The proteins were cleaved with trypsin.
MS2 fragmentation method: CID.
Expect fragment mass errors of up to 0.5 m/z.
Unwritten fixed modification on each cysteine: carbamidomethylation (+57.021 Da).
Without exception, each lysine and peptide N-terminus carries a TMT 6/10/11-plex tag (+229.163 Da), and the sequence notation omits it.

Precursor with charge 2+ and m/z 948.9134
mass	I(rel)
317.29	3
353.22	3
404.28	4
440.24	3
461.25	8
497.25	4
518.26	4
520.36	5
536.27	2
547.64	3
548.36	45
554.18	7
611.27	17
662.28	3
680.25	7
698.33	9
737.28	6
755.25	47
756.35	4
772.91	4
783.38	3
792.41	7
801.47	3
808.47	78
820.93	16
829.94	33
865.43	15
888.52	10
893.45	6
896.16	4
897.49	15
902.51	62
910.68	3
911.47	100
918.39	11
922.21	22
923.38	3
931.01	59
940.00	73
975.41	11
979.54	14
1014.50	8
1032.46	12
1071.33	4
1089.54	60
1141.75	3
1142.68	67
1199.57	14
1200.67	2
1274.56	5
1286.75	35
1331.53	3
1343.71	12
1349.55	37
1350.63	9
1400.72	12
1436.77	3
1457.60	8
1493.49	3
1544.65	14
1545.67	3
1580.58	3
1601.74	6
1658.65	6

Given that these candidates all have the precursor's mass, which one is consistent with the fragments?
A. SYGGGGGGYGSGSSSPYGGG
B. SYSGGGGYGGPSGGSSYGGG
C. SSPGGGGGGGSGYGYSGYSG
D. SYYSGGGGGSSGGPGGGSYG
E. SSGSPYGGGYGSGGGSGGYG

Which one? E, SSGSPYGGGYGSGGGSGGYG. Matched b and y fragment ions: 4 for A, 6 for B, 5 for C, 7 for D and 32 for E.

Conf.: confident
Explained peaks:
- b1, 317.29
- y4, 353.22
- b2, 404.28
- y5, 440.24
- b3, 461.25
- y6, 497.25
- a4, 520.36
- y7-H2O, 536.27
- b4, 548.36
- y7, 554.18
- y8, 611.27
- y9-H2O, 680.25
- y9, 698.33
- y10-H2O, 737.28
- y10, 755.25
- y10 iso1, 756.35
- b6, 808.47
- b7, 865.43
- y11, 918.39
- parent-H2O²⁺, 940.00
- y12, 975.41
- b9, 979.54
- y13-H2O, 1014.50
- y13, 1032.46
- y14, 1089.54
- b10, 1142.68
- b11, 1199.57
- b11 iso1, 1200.67
- b12, 1286.75
- y16-H2O, 1331.53
- b13, 1343.71
- y16, 1349.55
- y16 iso1, 1350.63
- b14, 1400.72
- b15, 1457.60
- y18, 1493.49
- b16, 1544.65
- b16 iso1, 1545.67
- y19, 1580.58
- b17, 1601.74
- b18, 1658.65